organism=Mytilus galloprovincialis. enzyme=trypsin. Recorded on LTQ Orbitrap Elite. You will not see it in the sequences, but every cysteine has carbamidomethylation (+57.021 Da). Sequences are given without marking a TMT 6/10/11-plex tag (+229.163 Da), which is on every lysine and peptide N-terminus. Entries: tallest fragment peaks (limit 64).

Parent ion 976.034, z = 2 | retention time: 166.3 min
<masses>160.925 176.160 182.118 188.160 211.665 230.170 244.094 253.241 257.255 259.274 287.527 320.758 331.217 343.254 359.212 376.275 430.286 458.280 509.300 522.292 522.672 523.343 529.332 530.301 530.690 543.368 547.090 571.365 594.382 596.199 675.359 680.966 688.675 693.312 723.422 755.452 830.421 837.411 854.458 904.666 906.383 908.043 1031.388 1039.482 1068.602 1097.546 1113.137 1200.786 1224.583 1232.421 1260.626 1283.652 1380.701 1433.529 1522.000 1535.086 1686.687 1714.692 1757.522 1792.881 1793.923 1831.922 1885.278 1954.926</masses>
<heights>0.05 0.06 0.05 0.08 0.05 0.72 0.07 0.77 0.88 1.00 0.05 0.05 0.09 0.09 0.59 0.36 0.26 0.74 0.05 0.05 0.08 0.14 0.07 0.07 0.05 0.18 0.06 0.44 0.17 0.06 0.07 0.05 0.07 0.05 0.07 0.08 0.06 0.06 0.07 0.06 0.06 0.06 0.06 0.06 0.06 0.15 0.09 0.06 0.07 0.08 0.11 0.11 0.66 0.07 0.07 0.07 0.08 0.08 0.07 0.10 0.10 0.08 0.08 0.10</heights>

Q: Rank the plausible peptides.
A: EVIPSVNEMEAFK
Match probability: 0.99

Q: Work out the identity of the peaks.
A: [(230.170, "intact tag"), (331.217, "a1"), (359.212, "b1"), (376.275, "y1"), (430.286, "a2"), (458.280, "b2"), (523.343, "y2"), (543.368, "a3"), (571.365, "b3"), (594.382, "y3"), (723.422, "y4"), (755.452, "b5"), (854.458, "y5"), (1097.546, "y7"), (1283.652, "y9"), (1380.701, "y10")]